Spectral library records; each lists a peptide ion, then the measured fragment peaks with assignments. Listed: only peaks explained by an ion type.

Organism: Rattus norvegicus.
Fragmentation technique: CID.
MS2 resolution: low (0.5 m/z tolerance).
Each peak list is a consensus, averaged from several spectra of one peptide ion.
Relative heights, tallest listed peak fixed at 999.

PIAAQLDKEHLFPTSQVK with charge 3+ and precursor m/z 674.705
- {1056.50, 35} "y_9"
- {963.20, 78} "y_17(2+)"
- {938.70, 106} "b_17(2+)"
- {920.50, 77} "y_8 13C"
- {919.40, 145} "y_8"
- {906.70, 999} "y_16(2+)"
- {889.20, 103} "b_16(2+)"
- {871.20, 213} "y_15(2+)"
- {835.60, 103} "y_14(2+)"
- {807.40, 197} "y_7 13C"
- {806.40, 448} "y_7"
- {771.50, 188} "y_13(2+)"
- {714.80, 139} "y_12(2+)"
- {710.40, 30} "b_7 13C"
- {709.40, 92} "b_7"
- {660.40, 244} "y_6 13C"
- {659.40, 619} "y_6"
- {657.60, 329} "y_11(2+)"
- {642.60, 90} "y_17(3+)"
- {641.40, 44} "y_6-H2O"
- {609.00, 460} "b_11(2+)"
- {604.80, 202} "y_16(3+)"
- {552.60, 181} "b_10(2+)"
- {481.30, 48} "b_5"
- {353.20, 36} "b_4"
- {282.20, 48} "b_3"
- {211.20, 34} "b_2"
Estimated probability: 0.99